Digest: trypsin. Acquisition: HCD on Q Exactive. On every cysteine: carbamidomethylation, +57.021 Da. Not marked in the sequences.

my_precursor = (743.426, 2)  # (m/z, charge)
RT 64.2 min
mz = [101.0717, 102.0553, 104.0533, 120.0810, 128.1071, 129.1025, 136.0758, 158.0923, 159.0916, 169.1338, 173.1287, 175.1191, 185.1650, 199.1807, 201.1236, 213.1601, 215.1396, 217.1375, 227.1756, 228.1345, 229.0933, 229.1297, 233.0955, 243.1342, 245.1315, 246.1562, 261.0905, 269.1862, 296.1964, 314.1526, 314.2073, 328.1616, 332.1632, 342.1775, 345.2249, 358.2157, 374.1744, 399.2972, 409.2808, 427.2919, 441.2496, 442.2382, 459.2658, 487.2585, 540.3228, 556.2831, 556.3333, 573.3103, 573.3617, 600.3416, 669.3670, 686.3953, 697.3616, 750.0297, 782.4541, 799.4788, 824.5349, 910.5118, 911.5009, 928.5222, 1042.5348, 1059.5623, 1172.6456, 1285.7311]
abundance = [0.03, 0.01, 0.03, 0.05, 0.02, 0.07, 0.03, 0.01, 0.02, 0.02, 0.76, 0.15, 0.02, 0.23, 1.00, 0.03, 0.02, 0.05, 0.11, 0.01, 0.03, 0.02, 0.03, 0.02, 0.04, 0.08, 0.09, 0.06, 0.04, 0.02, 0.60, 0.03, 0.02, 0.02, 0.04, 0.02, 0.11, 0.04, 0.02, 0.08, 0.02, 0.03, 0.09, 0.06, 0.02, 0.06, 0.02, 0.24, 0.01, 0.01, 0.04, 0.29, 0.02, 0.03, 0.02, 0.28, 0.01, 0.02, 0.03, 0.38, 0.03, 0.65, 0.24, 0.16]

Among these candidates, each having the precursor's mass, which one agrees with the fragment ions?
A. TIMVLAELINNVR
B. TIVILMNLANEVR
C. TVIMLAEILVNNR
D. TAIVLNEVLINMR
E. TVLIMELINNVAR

Which one? E, TVLIMELINNVAR.

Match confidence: 0.99
Peak annotations: 102.0553: E immonium | 104.0533: M immonium | 158.0923: y1-NH3 | 173.1287: a2 | 175.1191: y1 | 185.1650: internal VL-CO | 199.1807: internal LI-CO | 201.1236: b2 | 213.1601: internal VL | 215.1396: internal EL-CO | 217.1375: internal IM-CO | 227.1756: internal LI | 228.1345: internal IN | 229.0933: internal NN | 229.1297: y2-NH3 | 233.0955: internal ME-CO | 243.1342: internal EL | 245.1315: internal IM | 246.1562: y2 | 261.0905: internal ME | 296.1964: b3-H2O | 314.2073: b3 | 328.1616: internal NNV | 342.1775: internal INN | 345.2249: y3 | 358.2157: internal LIM | 374.1744: internal IME | 399.2972: a4 | 409.2808: b4-H2O | 427.2919: b4 | 442.2382: y4-NH3 | 459.2658: y4 | 487.2585: internal LIME | 540.3228: b5-H2O | 556.2831: y5-NH3 | 573.3103: y5 | 669.3670: b6-H2O | 686.3953: y6 | 782.4541: b7-H2O | 799.4788: y7 | 910.5118: y8-H2O | 911.5009: y8-NH3 | 928.5222: y8 | 1042.5348: y9-NH3 | 1059.5623: y9 | 1172.6456: y10 | 1285.7311: y11